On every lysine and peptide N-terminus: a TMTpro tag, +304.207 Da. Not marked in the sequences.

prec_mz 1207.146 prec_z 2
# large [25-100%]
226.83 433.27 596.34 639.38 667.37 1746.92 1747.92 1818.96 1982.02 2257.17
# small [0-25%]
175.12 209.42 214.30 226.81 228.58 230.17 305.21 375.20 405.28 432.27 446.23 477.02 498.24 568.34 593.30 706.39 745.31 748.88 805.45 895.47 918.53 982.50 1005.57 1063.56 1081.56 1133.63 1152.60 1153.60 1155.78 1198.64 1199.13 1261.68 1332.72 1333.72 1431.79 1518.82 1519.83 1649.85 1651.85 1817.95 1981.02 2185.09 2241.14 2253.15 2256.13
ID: QYAPMSVAQQSLVLFAAER (prob. 0.99)
Formula: C102[13C]7H174N26[15N]2O31S | Theoretical neutral mass: 2412.2796 Da | Backbone bonds with an ion: 17 of 18 | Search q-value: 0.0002 | Measured neutral mass: 2412.277 Da | Order taken from the database: A17-E18
Fragment assignments: y1 (175.12) | tag ion (305.21) | y3 (375.20) | a1 (405.28) | b1 (433.27) | y4 (446.23) | a2 (568.34) | y5 (593.30) | b2 (596.34) | a3 (639.38) | b3 (667.37) | y6 (706.39) | y7 (805.45) | b5 (895.47) | y8 (918.53) | b6 (982.50) | y9 (1005.57) | b7-18 (1063.56) | b7 (1081.56) | y10 (1133.63) | b8 (1152.60) | precursor-17(2+) (1198.64) | y11 (1261.68) | y12 (1332.72) | y12 13C (1333.72) | y13 (1431.79) | y14 (1518.82) | y14 13C (1519.83) | y15 (1649.85) | y16 (1746.92) | y16 13C (1747.92) | y17 (1817.95) | y18 (1981.02) | y18 13C (1982.02)

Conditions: Enzyme used for proteolysis: trypsin. Instrument used: Orbitrap Fusion Lumos.